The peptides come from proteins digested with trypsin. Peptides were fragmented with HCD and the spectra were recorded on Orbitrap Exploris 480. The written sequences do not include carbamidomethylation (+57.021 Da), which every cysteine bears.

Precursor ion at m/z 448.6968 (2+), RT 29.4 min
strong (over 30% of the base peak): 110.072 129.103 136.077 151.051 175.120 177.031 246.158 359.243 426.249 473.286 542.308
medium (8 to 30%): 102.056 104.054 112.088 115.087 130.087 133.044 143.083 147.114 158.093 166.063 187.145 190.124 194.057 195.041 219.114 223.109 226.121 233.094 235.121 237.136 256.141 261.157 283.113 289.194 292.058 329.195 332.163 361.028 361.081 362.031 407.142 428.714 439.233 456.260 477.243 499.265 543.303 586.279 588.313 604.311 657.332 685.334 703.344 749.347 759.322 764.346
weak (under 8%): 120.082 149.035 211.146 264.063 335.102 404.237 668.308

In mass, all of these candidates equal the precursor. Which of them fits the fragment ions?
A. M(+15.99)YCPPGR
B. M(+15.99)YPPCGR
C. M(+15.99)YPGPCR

Best fit: A
Count of matched b and y ions: 5 for A, 3 for B and 3 for C.

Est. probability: 0.90
Assigned peaks: 104.054: imm. M; 112.088: imm. R-NH3; 133.044: imm. C(cam); 136.077: imm. Y; 158.093: y1-NH3; 175.120: y1; 283.113: a2; 329.195: y3; 407.142: b3-CH4SO; 426.249: y4; 586.279: y5; 749.347: y6